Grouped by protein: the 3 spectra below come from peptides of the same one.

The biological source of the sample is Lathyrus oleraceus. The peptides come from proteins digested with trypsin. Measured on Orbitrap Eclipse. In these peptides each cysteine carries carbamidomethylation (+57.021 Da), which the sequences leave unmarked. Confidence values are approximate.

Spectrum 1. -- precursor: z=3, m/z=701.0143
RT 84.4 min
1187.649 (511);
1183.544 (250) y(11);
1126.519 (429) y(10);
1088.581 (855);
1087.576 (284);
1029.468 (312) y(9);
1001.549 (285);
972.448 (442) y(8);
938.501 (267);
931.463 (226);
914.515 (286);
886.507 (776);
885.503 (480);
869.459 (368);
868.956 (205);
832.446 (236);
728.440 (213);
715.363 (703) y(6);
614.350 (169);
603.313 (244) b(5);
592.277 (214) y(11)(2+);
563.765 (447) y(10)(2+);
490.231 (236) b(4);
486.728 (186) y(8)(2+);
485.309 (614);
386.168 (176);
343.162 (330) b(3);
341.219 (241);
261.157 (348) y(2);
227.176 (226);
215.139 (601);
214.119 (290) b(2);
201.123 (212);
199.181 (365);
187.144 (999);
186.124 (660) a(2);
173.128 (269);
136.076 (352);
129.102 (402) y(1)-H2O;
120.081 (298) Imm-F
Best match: NVEFLITTGPGPCPELDNK (0.99)

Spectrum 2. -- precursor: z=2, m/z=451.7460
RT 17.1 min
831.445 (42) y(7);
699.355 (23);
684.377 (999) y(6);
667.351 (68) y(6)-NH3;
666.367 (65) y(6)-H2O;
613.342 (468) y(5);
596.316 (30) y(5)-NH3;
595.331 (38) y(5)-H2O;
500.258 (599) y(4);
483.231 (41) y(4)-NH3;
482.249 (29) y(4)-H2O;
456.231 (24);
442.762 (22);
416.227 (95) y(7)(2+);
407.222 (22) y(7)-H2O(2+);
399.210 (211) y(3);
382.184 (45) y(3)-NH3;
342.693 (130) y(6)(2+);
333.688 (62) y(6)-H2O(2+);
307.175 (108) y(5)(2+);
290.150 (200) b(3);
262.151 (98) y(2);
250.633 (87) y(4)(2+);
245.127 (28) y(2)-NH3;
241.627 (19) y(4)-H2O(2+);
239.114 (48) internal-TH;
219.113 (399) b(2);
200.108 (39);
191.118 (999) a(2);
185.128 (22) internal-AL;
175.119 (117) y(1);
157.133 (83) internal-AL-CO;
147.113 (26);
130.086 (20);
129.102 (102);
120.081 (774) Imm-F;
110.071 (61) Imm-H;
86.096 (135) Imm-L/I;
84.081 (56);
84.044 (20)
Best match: AFALTHSR (0.99)

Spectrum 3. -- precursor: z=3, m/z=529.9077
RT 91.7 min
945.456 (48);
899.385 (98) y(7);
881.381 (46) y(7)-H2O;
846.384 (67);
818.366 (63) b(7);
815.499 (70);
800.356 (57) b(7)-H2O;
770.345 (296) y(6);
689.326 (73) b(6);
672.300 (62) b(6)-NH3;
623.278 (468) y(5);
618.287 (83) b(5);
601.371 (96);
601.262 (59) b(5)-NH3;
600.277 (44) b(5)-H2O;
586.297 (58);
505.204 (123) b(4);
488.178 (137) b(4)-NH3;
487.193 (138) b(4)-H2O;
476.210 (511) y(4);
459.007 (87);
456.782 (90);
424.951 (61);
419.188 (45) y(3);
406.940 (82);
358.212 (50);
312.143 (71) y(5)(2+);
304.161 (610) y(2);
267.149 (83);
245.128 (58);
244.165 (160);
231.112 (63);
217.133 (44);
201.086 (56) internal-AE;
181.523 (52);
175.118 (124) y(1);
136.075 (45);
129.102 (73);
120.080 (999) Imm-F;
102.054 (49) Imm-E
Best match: QFNDLAEFFGDER (0.99)

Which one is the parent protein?
Cytochrome P450 monooxygenase 28 (KIW84_010534, A0A9D4YPN0, Pisum sativum).

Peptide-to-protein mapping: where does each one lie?
AFALTHSR (173-180), NVEFLITTGPGPCPELDNK (205-223), QFNDLAEFFGDER (254-266).

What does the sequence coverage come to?
13%, that is 40 of 301 residues.